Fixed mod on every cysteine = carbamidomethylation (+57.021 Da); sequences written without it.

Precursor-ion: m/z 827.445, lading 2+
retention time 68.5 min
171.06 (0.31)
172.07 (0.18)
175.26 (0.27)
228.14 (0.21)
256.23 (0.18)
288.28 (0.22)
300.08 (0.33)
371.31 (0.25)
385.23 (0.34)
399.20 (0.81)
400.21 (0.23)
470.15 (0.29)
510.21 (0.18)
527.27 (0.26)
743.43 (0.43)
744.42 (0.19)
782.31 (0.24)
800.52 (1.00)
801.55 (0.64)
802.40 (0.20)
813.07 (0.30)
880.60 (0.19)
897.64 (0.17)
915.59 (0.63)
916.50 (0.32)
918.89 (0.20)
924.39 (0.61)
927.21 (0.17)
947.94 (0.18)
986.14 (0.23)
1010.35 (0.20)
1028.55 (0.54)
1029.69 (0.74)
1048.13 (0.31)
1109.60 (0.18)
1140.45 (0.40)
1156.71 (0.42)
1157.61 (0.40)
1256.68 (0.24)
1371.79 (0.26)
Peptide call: VALDVQLDGPGATELR, 0.99
PTMs: none | Monoisotopic mass: 1652.8733 Da | Matched intensity: 49% | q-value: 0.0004 | Measured neutral mass: 1652.875 Da | Residues whose order the peaks leave open: V1-A2, L3-D4, P10-E14
Identified fragments: 800.52: y8; 399.20: b4; 801.55: y8 M+1; 915.59: y9; 1028.55: y10; 743.43: y7; 1156.71: y11; 916.50: y9 M+1; 171.06: b2; 175.26: y1; 371.31: a4; 400.21: b4 M+1; 288.28: y2; 744.42: y7 M+1; 256.23: a3; 897.64: y9-H2O

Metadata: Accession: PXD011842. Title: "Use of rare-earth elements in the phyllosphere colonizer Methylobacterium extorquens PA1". The sample analysed here came from Methylorubrum extorquens PA1. Sample conditions: strain: PA1; material: bacterial cells. enzyme=trypsin. Fragmentation was carried out by HCD, with Orbitrap Fusion as the instrument. The fragment scans are low resolution (about ±0.5 m/z).